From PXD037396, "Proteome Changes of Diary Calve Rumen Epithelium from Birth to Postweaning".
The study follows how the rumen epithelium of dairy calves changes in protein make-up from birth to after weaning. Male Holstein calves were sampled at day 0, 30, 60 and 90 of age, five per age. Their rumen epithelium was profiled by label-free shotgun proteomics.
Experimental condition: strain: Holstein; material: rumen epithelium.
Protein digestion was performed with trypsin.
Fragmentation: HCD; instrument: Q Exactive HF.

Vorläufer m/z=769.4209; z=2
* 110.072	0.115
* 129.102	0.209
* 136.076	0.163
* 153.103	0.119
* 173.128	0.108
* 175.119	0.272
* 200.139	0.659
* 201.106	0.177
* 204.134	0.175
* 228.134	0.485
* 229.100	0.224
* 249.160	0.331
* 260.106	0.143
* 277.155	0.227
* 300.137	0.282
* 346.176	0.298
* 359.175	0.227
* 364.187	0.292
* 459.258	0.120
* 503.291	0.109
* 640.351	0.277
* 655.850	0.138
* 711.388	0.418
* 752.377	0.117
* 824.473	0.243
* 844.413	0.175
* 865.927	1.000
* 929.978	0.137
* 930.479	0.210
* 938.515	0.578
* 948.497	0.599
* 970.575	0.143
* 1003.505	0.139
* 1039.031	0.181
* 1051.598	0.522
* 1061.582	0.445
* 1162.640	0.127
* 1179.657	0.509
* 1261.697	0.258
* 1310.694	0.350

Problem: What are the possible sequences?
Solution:
- NLMQLNLAHNTLR: almost certain, 99%

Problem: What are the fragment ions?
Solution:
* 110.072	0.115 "immonium H"
* 129.102	0.209 "?"
* 136.076	0.163 "?"
* 153.103	0.119 "?"
* 173.128	0.108 "?"
* 175.119	0.272 "y1"
* 200.139	0.659 "a2"
* 201.106	0.177 "?"
* 204.134	0.175 "?"
* 228.134	0.485 "b2"
* 229.100	0.224 "?"
* 249.160	0.331 "?"
* 260.106	0.143 "int MQ"
* 277.155	0.227 "?"
* 300.137	0.282 "?"
* 346.176	0.298 "?"
* 359.175	0.227 "b3"
* 364.187	0.292 "?"
* 459.258	0.120 "?"
* 503.291	0.109 "y4"
* 640.351	0.277 "y5"
* 655.850	0.138 "y11 2+"
* 711.388	0.418 "y6"
* 752.377	0.117 "?"
* 824.473	0.243 "y7"
* 844.413	0.175 "?"
* 865.927	1.000 "?"
* 929.978	0.137 "?"
* 930.479	0.210 "?"
* 938.515	0.578 "y8"
* 948.497	0.599 "?"
* 970.575	0.143 "?"
* 1003.505	0.139 "?"
* 1039.031	0.181 "?"
* 1051.598	0.522 "y9"
* 1061.582	0.445 "?"
* 1162.640	0.127 "y10-NH3"
* 1179.657	0.509 "y10"
* 1261.697	0.258 "?"
* 1310.694	0.350 "y11"

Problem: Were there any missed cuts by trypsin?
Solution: Zero missed sites.